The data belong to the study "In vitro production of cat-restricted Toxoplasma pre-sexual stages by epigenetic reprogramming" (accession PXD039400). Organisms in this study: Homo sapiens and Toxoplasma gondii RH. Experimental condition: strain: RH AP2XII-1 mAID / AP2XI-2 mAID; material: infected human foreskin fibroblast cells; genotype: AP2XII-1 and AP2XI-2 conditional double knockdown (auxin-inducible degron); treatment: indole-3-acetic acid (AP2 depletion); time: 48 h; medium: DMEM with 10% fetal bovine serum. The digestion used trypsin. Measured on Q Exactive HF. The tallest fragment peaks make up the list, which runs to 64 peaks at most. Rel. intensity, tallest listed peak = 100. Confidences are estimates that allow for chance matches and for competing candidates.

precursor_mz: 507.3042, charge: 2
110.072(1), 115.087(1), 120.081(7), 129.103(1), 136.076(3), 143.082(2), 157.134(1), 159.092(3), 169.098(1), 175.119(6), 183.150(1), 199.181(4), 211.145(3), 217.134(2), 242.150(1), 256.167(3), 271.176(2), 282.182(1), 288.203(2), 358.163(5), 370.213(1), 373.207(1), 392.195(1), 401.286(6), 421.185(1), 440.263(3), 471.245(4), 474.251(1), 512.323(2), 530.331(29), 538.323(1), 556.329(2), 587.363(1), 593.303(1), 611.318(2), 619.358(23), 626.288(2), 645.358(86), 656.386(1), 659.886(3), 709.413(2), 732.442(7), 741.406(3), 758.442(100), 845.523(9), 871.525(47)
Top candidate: AALLDEILR
Posterior probability: 99%
Alternatives: none
Elemental formula: C45H80N12O14; Calculated mass: 1012.5917 Da; Cleavages seen: 7 of 8; From protein: Toxofilin (BN1205_031770, B9QND9); Residues: 109-117; Species: Toxoplasma gondii
Fragment matches: 758.442 is y6+, 645.358 is y5+, 871.525 is y7+, 530.331 is y4+, 401.286 is y3+, 175.119 is y1+, 358.163 is LDE internal, 471.245 is LLDE internal, 256.167 is b3+, 512.323 is y4-H2O+, 271.176 is y2-NH3+, 288.203 is y2+, 143.082 is b2+, 115.087 is a2+